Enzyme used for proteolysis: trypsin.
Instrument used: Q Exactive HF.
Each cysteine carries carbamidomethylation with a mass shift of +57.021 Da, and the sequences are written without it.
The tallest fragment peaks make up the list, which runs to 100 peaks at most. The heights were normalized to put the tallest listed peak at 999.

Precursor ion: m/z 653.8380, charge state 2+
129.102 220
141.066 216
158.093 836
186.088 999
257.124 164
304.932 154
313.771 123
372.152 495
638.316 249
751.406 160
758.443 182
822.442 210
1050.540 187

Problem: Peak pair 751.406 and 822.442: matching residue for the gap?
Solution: The match is alanine (A): gap 71.036, residue mass 71.037.

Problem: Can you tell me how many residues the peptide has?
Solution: Its length is 12 residues.

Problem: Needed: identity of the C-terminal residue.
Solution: Lysine, K.

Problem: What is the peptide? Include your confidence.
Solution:
  NAADIAISM(+15.99)KEK [99%]

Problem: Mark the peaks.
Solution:
mz,ion
638.32,y5
751.41,y6
822.44,y7
1050.54,y9
186.09,b2
257.12,b3
372.15,b4
129.10,y1-H2O
758.44,y7-CH4SO
158.09,a2

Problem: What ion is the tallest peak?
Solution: The peak at m/z 186.088 comes from b2, that is, the first 2 residues (NA), charge 1+.